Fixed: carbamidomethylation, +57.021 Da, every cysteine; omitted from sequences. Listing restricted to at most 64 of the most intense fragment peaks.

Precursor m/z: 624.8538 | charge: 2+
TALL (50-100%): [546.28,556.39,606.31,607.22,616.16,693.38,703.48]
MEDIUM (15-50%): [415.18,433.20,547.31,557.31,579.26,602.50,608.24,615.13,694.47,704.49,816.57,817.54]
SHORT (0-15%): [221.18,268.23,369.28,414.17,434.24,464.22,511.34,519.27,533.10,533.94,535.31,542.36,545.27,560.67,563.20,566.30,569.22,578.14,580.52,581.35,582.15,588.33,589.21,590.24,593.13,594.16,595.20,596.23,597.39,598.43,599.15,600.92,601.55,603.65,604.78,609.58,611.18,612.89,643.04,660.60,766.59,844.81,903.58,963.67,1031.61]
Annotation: b3-18 = 268.23, b4-18 = 415.18, b4 = 433.20, b4 13C = 434.24, y9^2 = 533.10, b5 = 546.28, b5 13C = 547.31, y5 = 556.39, y5 13C = 557.31, prec-18^2 = 616.16, b6 = 693.38, b6 13C = 694.47, y6 = 703.48, y6 13C = 704.49, y7 = 816.57, y7 13C = 817.54, b8 = 903.58, y8 = 963.67, b9 = 1031.61
Best candidate: [Formyl]-GVTFLFPIQAK (confidence 0.85); something unlisted (confidence 0.15)
Modified residues: formylation on the N-terminus | Molecular formula: C61H93N13O15 | Calculated mass: 1247.6914 Da | Intensity explained: 56% | Backbone bonds with an ion: 7 of 10 | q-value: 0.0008 | Protein match: Nucleolar RNA helicase 2 (DDX21, Q9NR30) | Location: 205-215 | Organism: Homo sapiens | Residues the ladder does not order: G1-V2, P7-I8, A10-K11

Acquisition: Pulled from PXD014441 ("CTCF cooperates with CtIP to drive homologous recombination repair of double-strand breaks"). The biological source of the sample is Homo sapiens. Experimental condition: strain: HEK293T; material: cells; genotype: transient expression of SFB-tagged CTCF; treatment: untreated; dose: 0 Gy; extract: SFB tandem affinity pull-down (streptavidin, S-protein), in-gel trypsin digest. Protease: trypsin. Spectra were acquired by CID fragmentation; the instrument was Orbitrap Fusion Lumos. Fragments were measured at unit resolution, so match them within 0.5 m/z.